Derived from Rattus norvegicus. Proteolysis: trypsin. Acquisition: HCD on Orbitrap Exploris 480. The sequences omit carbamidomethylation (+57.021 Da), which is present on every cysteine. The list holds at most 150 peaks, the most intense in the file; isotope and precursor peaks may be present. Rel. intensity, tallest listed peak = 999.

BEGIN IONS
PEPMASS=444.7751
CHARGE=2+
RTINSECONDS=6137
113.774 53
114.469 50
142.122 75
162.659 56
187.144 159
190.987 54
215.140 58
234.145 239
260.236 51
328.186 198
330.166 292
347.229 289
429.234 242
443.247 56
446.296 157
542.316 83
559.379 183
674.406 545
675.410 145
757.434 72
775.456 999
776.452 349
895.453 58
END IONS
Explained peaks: 187.144: a2, 215.140: b2, 234.145: y2, 328.186: internal DLV, 330.166: b3, 347.229: y3, 429.234: internal TDLV, 542.316: b5, 559.379: y5, 674.406: y6, 675.410: y6 iso1, 757.434: y7-H2O, 775.456: y7, 776.452: y7 iso1
Proposed peptide: ITDLVISK
Certainty: near certain
Could also be: none
Modifications: none | Cleavages seen: 5 of 7 | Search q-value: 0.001 | From protein: Synapsin-2 (Syn2, Q63537) | Protein's organism: Rattus norvegicus | Observed mass: 887.536 Da | Peptide ends: one end was not made by the enzyme | Order not shown by the fragments: L4-V5, S7-K8